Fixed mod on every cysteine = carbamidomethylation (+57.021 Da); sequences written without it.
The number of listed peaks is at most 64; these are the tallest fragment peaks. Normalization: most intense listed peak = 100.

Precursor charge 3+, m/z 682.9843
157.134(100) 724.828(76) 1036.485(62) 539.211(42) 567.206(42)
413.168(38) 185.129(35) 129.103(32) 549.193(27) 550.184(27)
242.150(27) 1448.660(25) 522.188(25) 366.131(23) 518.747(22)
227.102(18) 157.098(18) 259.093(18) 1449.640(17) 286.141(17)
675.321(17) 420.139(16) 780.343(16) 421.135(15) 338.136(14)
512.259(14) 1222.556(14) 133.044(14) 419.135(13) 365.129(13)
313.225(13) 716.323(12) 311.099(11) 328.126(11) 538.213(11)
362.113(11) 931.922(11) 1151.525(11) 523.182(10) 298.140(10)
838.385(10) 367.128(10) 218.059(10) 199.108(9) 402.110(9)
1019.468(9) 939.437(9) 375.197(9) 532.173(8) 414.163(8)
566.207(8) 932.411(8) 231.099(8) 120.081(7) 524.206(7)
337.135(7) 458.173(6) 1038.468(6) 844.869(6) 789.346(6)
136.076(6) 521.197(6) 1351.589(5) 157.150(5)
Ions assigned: y3 = 375.197, y4 = 512.259, y5 = 675.321, y6 = 838.385, y7 = 939.437, y8 = 1036.485, y8++ = 518.747, y9 = 1151.525, y10 = 1222.556, y11 = 1351.589, y12 = 1448.660, y12++ = 724.828, y13++ = 789.346, y16++ = 931.922, b2 = 185.129, b3 = 242.150, y1-H2O = 129.103, y8-NH3 = 1019.468, y12-NH3++ = 716.323, y13-H2O++ = 780.343, y14-H2O++ = 844.869, a2 = 157.134, int(GV) = 157.098, int(PT) = 199.108, int(EP) = 227.102, int(EE-CO) = 231.099, int(EE) = 259.093, int(GVE) = 286.141, int(PEA) = 298.140, int(PEAD) = 413.168, immonium Y = 136.076
Interpretation: AIGVEEPEADPTYYHNNK - 0.99
Mods: none
Formula: C90H131N23O32
Monoisotopic mass: 2045.9330 Da
Mass error: -1.0 ppm
Bonds covered: 13 of 17
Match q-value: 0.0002
Protein's organism: Aspergillus oryzae
Observed mass: 2045.931 Da
Order taken from the database: A1-I2, V4-E5, N16-K18

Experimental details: Species listed for the study: Lathyrus oleraceus and Aspergillus oryzae RIB40. Sample conditions: material: aqueous extract of colonized pea; time: 7 days; medium: whole yellow pea (solid-state fermentation). Protein cleavage by trypsin. Recorded on Orbitrap Exploris 480.